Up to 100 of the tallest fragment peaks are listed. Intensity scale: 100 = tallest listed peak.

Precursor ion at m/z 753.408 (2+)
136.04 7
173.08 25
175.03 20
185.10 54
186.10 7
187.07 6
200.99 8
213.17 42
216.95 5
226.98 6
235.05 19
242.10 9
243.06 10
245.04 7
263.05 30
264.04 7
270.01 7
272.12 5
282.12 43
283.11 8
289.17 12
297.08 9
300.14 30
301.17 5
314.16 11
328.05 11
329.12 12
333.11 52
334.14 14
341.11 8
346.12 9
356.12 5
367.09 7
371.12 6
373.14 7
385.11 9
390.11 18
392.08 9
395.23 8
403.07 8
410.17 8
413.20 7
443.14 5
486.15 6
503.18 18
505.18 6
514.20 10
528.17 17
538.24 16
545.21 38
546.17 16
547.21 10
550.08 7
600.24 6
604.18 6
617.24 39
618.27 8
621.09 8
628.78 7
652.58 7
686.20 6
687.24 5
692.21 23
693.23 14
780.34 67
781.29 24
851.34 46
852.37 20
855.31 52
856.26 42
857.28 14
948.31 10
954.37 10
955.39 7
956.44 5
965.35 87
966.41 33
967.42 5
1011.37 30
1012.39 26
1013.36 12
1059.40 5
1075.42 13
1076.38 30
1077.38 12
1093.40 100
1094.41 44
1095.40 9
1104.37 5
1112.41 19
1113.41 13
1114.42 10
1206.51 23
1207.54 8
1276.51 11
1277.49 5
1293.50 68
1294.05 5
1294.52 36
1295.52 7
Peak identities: 136.04 [Imm-Y]; 175.03 [y1]; 185.10 [a2]; 213.17 [b2]; 282.12 [b3-H2O]; 289.17 [y2]; 300.14 [b3]; 373.14 [y3-NH3]; 385.11 [a4]; 390.11 [y3]; 395.23 [b4-H2O]; 413.20 [b4]; 486.15 [y4-NH3]; 503.18 [y4]; 600.24 [y5-NH3]; 617.24 [y5]; 618.27 [y5+i]; 780.34 [y6]; 781.29 [y6+i]; 851.34 [y7]; 852.37 [y7+i]; 965.35 [y8]; 966.41 [y8+i]; 1075.42 [y9-H2O]; 1093.40 [y9]; 1094.41 [y9+i]; 1206.51 [y10]; 1207.54 [y10+i]; 1276.51 [y11-NH3]; 1277.49 [y11-NH3+i]; 1293.50 [y11]
Putative peptide: IVSIQNAYNLTNR (0.99)
Modified residues: none | Explained intensity: 50% | Bonds covered: 11 of 12 | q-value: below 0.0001 | Protein: Protein tas (Tery_3126, Q10ZR6) | Location: 203-215 | Taxon: Trichodesmium erythraeum | Order taken from the database: I1-V2

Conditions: The analysed material came from Trichodesmium erythraeum IMS101. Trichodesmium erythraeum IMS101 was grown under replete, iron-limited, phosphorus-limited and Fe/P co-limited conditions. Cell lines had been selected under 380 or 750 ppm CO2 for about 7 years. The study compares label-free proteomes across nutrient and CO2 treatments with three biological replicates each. The sample: strain: IMS101. The digesting enzyme was trypsin. What were the spectra measured on? Orbitrap Fusion. Fragments were measured at unit resolution, so match them within 0.5 m/z.